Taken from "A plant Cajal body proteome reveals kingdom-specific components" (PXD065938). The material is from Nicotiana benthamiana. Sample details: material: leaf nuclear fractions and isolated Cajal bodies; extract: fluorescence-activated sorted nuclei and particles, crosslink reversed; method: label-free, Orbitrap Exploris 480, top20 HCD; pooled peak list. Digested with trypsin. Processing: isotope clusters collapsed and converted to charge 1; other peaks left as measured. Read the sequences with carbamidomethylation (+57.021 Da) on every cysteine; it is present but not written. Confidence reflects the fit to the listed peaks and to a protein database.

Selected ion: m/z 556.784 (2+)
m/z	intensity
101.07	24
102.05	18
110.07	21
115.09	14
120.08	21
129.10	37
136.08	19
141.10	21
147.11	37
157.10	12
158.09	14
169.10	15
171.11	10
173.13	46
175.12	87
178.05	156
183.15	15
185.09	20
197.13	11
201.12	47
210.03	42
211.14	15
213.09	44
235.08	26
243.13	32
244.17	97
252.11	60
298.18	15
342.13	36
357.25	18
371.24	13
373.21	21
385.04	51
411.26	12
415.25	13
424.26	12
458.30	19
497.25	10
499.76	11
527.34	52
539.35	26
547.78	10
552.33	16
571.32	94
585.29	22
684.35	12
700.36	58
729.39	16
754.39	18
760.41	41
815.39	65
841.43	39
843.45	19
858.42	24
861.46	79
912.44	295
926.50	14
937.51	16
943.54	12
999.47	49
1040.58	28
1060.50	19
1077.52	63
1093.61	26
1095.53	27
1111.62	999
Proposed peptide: ISPDEPVAER - 99%
PTMs: none | Calculated monoisotopic mass: 1111.5510 Da | Share of listed intensity explained: 25% | Backbone bonds with an ion: 6 of 9 | Order not shown by the fragments: P6-E9
Annotation:
mz,ion
102.05,immonium E
158.09,y1-NH3
173.13,a2
175.12,y1
201.12,b2
298.18,b3
342.13,internal-PDE
547.78,parent-H2O 2+
571.32,y5
700.36,y6
815.39,y7
912.44,y8
999.47,y9